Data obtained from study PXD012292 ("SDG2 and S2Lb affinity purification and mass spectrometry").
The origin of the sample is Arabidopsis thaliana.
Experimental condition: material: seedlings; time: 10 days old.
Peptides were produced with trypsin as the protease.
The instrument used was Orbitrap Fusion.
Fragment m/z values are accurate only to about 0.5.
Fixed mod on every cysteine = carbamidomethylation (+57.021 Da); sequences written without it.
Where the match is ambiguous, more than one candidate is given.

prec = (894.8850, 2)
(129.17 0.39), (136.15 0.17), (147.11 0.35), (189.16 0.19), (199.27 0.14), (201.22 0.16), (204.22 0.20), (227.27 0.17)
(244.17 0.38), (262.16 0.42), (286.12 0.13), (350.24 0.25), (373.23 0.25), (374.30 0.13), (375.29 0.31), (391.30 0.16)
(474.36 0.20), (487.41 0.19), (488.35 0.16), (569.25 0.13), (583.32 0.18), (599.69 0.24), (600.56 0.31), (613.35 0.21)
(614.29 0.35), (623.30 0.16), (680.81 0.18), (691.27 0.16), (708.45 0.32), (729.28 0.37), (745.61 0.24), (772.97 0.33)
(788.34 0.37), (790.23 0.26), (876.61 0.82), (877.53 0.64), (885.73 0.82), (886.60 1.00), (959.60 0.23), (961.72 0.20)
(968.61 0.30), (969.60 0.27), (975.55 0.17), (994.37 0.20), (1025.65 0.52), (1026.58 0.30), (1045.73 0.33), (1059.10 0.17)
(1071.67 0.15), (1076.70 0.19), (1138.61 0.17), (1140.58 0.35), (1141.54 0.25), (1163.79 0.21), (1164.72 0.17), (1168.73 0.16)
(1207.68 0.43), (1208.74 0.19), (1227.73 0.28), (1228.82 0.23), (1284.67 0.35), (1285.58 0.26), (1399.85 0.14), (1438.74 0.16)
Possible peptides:
1. TSDSNGSDGPYSM(ox)VLDK: 0.99
Modifications: oxidation on M13
Mass error: +1.9 ppm
Explained intensity: 41%
Bond coverage: 13 of 16
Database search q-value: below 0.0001
Residues the ladder does not order: T1-S2, D3-S4, P10-Y11
Peak annotations: 885.73: precursor-H2O²⁺, 1025.65: y9, 262.16: y2, 129.17: y1-H2O, 1284.67: y12, 147.11: y1, 614.29: y11²⁺, 1140.58: y10, 708.45: y6, 375.29: y3, 1026.58: y9 13C, 968.61: y8, 1227.73: y11, 1285.58: y12 13C, 1141.54: y10 13C, 373.23: b4-H2O, 1228.82: y11 13C, 474.36: y4, 189.16: b2, 487.41: b5-H2O, 136.15: immonium Y, 1168.73: b12, 391.30: b4, 286.12: b3-H2O